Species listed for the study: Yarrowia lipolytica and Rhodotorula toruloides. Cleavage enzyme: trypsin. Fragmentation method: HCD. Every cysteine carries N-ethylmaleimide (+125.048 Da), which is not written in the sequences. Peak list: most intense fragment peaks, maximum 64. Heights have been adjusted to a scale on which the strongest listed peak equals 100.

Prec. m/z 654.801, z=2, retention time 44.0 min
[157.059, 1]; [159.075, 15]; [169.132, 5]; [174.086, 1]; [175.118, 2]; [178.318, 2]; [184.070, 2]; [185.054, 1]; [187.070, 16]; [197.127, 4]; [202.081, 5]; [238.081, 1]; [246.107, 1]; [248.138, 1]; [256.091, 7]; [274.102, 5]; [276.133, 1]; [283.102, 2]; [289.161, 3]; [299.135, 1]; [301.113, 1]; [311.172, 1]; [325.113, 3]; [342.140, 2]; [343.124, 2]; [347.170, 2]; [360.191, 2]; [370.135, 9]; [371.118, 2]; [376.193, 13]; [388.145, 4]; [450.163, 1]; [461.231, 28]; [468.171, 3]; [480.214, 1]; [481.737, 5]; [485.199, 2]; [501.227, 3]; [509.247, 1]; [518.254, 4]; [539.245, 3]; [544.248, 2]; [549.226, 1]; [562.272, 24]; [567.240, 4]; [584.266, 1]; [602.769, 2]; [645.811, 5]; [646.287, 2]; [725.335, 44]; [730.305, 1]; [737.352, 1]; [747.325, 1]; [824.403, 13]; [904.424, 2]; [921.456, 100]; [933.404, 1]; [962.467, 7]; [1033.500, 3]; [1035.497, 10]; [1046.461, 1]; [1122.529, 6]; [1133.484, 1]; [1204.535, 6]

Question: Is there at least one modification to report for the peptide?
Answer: No modification to report.

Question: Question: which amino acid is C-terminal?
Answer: Arginine, R.

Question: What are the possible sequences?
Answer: DASNPVYWSNR
Certainty: very high, 99%

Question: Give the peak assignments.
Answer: 159.075: a2+ | 169.132: internal PV-CO | 174.086: internal SN-CO | 175.118: y1+ | 184.070: internal SN-H2O | 187.070: b2+ | 197.127: internal PV | 202.081: internal SN | 246.107: a3+ | 256.091: b3-H2O+ | 274.102: b3+ | 289.161: y2+ | 299.135: internal SNP | 311.172: internal NPV | 360.191: internal PVY | 370.135: b4-H2O+ | 371.118: b4-NH3+ | 376.193: y3+ | 388.145: b4+ | 461.231: y7++ | 468.171: b5-NH3+ | 485.199: b5+ | 509.247: y8-H2O++ | 518.254: y8++ | 562.272: y4+ | 567.240: b6-NH3+ | 584.266: b6+ | 646.287: p-NH3++ | 725.335: y5+ | 730.305: b7-NH3+ | 747.325: b7+ | 824.403: y6+ | 904.424: y7-NH3+ | 921.456: y7+ | 933.404: b8+ | 1035.497: y8+ | 1122.529: y9+
Probable co-eluting peptide: QFAPQFAEQSR, 2+, precursor 654.82. Ions: 276.133: b2+ | 347.170: b3+ | 737.352: y6+ | 962.467: y8+ | 1033.500: y9+